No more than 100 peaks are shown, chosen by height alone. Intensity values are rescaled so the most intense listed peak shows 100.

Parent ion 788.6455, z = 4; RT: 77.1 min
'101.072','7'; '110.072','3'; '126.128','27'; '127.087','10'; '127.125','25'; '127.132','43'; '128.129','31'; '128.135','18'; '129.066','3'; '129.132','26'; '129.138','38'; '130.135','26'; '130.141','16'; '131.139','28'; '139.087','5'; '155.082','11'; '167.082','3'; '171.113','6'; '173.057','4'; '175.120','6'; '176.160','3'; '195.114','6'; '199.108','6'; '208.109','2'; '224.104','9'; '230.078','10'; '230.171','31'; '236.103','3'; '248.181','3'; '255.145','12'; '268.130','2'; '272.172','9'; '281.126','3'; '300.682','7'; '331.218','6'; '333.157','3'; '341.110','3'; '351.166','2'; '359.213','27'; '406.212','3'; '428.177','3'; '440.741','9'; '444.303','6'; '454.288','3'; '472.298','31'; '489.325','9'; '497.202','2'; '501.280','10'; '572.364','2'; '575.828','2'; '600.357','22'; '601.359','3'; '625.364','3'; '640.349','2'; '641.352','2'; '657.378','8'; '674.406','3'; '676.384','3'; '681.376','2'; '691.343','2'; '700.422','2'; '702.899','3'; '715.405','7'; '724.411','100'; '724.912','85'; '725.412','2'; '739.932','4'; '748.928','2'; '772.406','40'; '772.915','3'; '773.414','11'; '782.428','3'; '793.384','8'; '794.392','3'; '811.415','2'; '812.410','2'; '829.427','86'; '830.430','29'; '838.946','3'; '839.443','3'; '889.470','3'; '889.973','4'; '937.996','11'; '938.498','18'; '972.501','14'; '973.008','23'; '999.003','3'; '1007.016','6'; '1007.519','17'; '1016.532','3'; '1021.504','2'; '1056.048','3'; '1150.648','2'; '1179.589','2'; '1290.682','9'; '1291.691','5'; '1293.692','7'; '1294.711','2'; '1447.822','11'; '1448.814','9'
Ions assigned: 101.072 is Q immonium, 126.128 is reporter ion, 127.087 is int GP-CO, 127.125 is reporter ion, 127.132 is reporter ion, 128.129 is reporter ion, 128.135 is reporter ion, 129.132 is reporter ion, 129.138 is reporter ion, 130.135 is reporter ion, 130.141 is reporter ion, 131.139 is reporter ion, 155.082 is int GP, 171.113 is int PT-CO, 173.057 is int GD, 175.120 is y1, 195.114 is int PP, 199.108 is int PT, 230.078 is int ND, 230.171 is cleaved tag, 255.145 is y2-NH3, 272.172 is y2, 331.218 is a1, 359.213 is b1, 428.177 is int PTND, 444.303 is a2, 454.288 is b2-H2O, 472.298 is b2, 501.280 is y4, 572.364 is a3, 575.828 is y7++, 600.357 is b3, 601.359 is b3 isotope, 625.364 is y8++, 640.349 is b4-NH3, 657.378 is b4, 715.405 is y10-H2O++, 724.411 is y10++, 724.912 is y10++ isotope, 725.412 is y10++ 2nd isotope, 772.406 is b5, 773.414 is b5 isotope, 793.384 is y6, 794.392 is y6 isotope, 811.415 is b6-H2O, 829.427 is b6, 830.430 is b6 isotope, 838.946 is y12++, 839.443 is y12++ isotope, 889.470 is y13++, 889.973 is y13++ isotope, 937.996 is y14++, 938.498 is y14++ isotope, 972.501 is y15-H3PO4++, 973.008 is y15-H3PO4++ isotope, 1021.504 is y15++, 1150.648 is y7, 1179.589 is b10-H3PO4, 1447.822 is y10, 1448.814 is y10 isotope
Hits: {"[TMT6plex]-ELQGDGPPSS[Phospho]PTNDPTVK[TMT6plex]YETQPR": "highly likely, 95%"}
Modified residues: a TMT 6/10/11-plex tag on the N-terminus, phosphorylation on S10 and a TMT 6/10/11-plex tag on K18
Calculated monoisotopic mass: 3150.5276 Da
Explained intensity: 86%
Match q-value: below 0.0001
Protein match: Chromodomain helicase DNA binding protein 3 (Chd3, B1AR17)
Neutral mass: 3150.553 Da

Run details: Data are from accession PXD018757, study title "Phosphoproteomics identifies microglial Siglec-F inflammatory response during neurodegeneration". The sample under study is from Mus musculus. The sample: method: TMT labelled, phosphopeptide enrichment, LC-MS/MS. Digestion was done with trypsin. MS/MS fragmentation: HCD.